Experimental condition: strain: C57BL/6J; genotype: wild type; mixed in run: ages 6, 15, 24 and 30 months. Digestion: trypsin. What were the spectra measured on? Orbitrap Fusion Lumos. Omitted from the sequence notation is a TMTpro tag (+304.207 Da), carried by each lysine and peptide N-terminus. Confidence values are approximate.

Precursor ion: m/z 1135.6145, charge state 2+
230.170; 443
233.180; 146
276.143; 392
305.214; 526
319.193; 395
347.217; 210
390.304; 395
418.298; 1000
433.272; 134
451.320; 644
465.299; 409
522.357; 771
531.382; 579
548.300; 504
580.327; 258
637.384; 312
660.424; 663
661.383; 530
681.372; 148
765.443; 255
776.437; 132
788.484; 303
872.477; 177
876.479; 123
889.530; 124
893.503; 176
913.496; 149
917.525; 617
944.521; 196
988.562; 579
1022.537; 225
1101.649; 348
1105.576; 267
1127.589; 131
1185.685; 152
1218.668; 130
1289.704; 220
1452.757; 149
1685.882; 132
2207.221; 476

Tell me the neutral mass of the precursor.
2269.214 Da, found by subtracting 1.00728 from the m/z and multiplying the difference by 2.

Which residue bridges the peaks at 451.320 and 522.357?
Between the peaks lies a gap of 71.037, matching alanine (A), for which the residue mass is 71.037.

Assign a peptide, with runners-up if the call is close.
LLEQEALM[Oxidation]EQQDAK
Certainty: 99%

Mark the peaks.
305.214: tag ion | 390.304: a1 | 418.298: b1 | 451.320: y1 | 522.357: y2 | 531.382: b2 | 637.384: y3 | 660.424: b3 | 765.443: y4 | 788.484: b4 | 876.479: y5-NH3 | 889.530: a5 | 893.503: y5 | 917.525: b5 | 988.562: b6 | 1022.537: y6 | 1101.649: b7 | 1105.576: y7-CH4SO | 1218.668: y8-CH4SO | 1289.704: y9-CH4SO

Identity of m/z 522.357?
m/z 522.357 is y2: the last 2 residues (AK), charge 1+.

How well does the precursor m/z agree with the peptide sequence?
The error is +1.0 ppm, given a calculated m/z of 1135.6133.

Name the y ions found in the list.
y1, y2, y3, y4, y5 and y6.

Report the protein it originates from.
Formin-like protein 2 (Fmnl2, A2APV2), residues 1001 to 1014.